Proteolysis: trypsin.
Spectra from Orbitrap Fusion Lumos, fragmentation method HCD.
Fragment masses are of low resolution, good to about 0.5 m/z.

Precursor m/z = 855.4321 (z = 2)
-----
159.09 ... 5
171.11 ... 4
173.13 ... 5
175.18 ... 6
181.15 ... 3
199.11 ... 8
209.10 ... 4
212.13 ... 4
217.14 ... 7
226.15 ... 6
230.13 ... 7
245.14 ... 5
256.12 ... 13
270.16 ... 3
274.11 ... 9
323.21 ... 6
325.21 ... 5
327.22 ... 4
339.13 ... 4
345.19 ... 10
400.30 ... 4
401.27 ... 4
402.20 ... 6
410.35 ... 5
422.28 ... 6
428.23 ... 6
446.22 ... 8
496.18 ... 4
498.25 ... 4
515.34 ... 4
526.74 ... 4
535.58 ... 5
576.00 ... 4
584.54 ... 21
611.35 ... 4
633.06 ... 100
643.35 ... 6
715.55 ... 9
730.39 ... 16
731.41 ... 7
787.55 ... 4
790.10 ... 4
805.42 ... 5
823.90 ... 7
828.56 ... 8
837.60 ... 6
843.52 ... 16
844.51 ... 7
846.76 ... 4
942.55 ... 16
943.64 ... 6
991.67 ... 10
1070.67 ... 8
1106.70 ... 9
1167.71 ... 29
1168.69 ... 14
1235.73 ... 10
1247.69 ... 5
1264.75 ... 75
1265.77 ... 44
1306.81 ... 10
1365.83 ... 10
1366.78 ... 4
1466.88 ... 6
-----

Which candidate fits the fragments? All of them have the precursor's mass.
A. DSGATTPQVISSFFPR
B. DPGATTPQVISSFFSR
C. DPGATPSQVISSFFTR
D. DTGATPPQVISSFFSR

Chosen: D (DTGATPPQVISSFFSR).

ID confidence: firm
Assignments: 175.18: y1, 199.11: b2-H2O, 217.14: b2, 245.14: y2-NH3, 256.12: b3-H2O, 274.11: b3, 327.22: b4-H2O, 345.19: b4, 428.23: b5-H2O, 446.22: b5, 515.34: a6, 584.54: y10++, 633.06: y11++, 643.35: y5, 730.39: y6, 731.41: y6 13C, 843.52: y7, 844.51: y7 13C, 942.55: y8, 943.64: y8 13C, 1070.67: y9, 1167.71: y10, 1168.69: y10 13C, 1247.69: y11-NH3, 1264.75: y11, 1265.77: y11 13C, 1365.83: y12, 1366.78: y12 13C